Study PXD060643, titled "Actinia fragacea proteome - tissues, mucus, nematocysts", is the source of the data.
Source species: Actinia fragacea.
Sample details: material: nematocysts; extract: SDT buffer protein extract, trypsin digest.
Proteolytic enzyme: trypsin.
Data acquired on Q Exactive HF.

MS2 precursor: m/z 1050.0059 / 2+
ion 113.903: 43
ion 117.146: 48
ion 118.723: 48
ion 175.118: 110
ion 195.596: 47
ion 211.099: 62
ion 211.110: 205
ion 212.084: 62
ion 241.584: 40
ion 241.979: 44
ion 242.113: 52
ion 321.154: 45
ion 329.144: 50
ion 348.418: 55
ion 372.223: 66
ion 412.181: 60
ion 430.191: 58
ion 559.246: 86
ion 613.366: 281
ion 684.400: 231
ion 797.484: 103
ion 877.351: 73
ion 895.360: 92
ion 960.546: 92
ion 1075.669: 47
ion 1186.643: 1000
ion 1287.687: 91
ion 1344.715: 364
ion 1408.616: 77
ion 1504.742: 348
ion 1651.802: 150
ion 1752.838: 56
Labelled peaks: 1186.643 = y10+ | 1344.715 = y12+ | 1504.742 = y13+ | 613.366 = y5+ | 684.400 = y6+ | 1651.802 = y14+ | 175.118 = y1+ | 797.484 = y7+ | 895.360 = b9-H2O+ | 960.546 = y8+ | 1287.687 = y11+ | 430.191 = b5-H2O+ | 1752.838 = y15+ | 242.113 = b3-H2O+ | 329.144 = b4-H2O+
Peptide call: GTTSTFC[+57.0215]GTPEYLAPEVLR
Assignment confidence: 99%
Precursor error: -3.3 ppm; Explained intensity: 74%; Backbone bonds with an ion: 11 of 18; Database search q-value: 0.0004; Precursor neutral mass: 2097.997 Da